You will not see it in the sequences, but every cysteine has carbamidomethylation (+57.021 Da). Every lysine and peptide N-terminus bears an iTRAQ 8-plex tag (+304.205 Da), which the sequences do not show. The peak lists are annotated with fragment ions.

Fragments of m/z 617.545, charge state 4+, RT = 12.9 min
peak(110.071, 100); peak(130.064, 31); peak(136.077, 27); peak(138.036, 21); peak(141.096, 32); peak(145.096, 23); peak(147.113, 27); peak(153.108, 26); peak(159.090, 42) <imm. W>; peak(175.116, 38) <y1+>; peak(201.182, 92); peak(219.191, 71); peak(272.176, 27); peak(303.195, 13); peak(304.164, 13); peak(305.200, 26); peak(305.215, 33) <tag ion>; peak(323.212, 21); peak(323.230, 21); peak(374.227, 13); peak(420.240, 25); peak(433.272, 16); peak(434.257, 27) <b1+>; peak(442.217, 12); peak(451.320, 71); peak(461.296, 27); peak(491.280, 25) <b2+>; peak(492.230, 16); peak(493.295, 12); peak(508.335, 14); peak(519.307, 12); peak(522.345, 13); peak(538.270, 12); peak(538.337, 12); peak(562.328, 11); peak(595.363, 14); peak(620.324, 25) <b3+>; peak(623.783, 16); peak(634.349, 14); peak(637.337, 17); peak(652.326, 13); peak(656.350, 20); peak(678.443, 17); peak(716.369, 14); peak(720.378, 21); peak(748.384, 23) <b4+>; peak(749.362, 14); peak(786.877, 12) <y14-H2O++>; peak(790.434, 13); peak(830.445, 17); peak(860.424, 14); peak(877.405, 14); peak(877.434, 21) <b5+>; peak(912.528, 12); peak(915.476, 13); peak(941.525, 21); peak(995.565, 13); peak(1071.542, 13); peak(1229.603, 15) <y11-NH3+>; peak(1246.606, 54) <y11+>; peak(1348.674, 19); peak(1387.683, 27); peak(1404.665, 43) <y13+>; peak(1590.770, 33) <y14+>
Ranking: {"EGEQEWGTPGSEVREETSR": "90%"}
Modifications: only the fixed ones
Elemental formula: C95[13C]7H159N30[15N]O40
Observed mass: 2466.151 Da

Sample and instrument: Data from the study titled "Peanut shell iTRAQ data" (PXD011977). Species: Arachis hypogaea. The sample: run type: fraction series; material: shell; extract: high-pH reversed-phase peptide fraction; itraq channels: mixed treatment conditions. The proteins underwent trypsin digestion. These spectra were measured on TripleTOF 5600.